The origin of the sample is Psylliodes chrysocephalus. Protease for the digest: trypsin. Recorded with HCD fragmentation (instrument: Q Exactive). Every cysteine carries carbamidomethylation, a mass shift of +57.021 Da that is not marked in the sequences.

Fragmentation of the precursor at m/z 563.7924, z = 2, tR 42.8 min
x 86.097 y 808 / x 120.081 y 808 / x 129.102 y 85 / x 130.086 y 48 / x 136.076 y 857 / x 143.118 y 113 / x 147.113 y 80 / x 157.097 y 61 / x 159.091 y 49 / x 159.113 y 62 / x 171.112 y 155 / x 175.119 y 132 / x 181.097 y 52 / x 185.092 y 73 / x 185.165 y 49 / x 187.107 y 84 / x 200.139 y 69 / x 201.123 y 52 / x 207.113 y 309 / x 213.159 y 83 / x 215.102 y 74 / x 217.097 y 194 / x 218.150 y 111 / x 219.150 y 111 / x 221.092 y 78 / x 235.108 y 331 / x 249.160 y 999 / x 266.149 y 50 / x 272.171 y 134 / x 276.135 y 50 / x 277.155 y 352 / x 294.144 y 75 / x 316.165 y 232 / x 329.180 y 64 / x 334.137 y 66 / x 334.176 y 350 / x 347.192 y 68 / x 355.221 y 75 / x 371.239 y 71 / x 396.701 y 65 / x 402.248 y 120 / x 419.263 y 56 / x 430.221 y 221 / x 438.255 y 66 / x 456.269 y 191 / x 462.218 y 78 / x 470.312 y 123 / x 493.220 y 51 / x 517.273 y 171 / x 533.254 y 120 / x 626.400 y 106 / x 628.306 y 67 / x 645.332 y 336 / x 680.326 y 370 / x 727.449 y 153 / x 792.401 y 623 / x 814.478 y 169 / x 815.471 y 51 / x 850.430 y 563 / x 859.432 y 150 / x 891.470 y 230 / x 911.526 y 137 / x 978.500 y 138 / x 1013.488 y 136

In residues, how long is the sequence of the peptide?
10 residues in total.

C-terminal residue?
Lysine (K).

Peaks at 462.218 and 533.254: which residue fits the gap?
Observed 71.036, residue mass 71.037, matched to alanine (A).

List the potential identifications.
LYGIFADEAK, 99%

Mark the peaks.
immonium L/I (86.097) | immonium F (120.081) | y1-H2O (129.102) | y1-NH3 (130.086) | immonium Y (136.076) | internal-GI-CO (143.118) | y1 (147.113) | internal-GI (171.112) | y2-H2O (200.139) | y2-NH3 (201.123) | y2 (218.150) | internal-YG (221.092) | a2 (249.160) | b2 (277.155) | b3-H2O (316.165) | y3-H2O (329.180) | internal-FAD (334.137) | b3 (334.176) | y3 (347.192) | y4 (462.218) | y5 (533.254) | y6 (680.326) | y8 (850.430) | y9 (1013.488)

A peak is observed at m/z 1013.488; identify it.
The ion observed at m/z 1013.488 is y9. It represents the last 9 residues (YGIFADEAK), charge 1+.

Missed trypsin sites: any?
None were missed.

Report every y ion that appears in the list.
y1, y2, y3, y4, y5, y6, y8 and y9.

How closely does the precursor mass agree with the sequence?
The calculated m/z equals 563.7926; accordingly, the error equals -0.3 ppm.